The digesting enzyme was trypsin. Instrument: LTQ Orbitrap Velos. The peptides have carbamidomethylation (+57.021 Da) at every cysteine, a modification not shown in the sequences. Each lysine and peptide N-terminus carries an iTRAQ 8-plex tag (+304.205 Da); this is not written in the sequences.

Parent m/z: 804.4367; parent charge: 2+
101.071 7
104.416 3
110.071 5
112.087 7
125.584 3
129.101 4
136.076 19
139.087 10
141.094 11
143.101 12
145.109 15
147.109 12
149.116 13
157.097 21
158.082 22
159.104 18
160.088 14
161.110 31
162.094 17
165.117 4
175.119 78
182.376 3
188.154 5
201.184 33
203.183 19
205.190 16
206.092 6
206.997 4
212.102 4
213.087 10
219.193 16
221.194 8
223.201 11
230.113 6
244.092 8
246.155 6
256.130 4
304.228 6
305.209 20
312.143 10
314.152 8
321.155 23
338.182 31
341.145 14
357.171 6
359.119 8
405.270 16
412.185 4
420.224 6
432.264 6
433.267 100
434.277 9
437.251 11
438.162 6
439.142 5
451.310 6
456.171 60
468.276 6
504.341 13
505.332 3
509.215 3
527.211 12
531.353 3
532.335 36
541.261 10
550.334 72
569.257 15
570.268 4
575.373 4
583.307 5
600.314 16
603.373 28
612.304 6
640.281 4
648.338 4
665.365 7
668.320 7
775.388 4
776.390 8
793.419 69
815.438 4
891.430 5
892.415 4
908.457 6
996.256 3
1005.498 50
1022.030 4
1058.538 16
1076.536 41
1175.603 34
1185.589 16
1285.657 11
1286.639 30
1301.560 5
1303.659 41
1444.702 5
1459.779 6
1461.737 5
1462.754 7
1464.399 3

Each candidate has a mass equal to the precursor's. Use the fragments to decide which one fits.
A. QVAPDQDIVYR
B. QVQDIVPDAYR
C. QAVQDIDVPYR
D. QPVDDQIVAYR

A
Compare the matched b and y ions: 14 for A, 6 for B, 6 for C and 4 for D.

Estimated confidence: almost certain
Peak assignments: 175.12 y1; 338.18 y2; 437.25 y3; 550.33 y4; 665.37 y5; 793.42 y6; 908.46 y7; 1005.50 y8; 1076.54 y9; 1175.60 y10; 433.27 b1; 532.34 b2; 603.37 b3; 1058.54 b7; 321.16 y2-NH3; 420.22 y3-NH3; 648.34 y5-NH3; 776.39 y6-NH3; 891.43 y7-NH3; 405.27 a1; 504.34 a2; 575.37 a3; 213.09 internal PD; 244.09 internal DQ; 341.15 internal PDQ; 359.12 internal DQD; 412.19 internal APDQ; 456.17 internal PDQD; 569.26 internal PDQDI; 668.32 internal PDQDIV; 101.07 Q immonium; 112.09 R-NH3 immonium; 136.08 Y immonium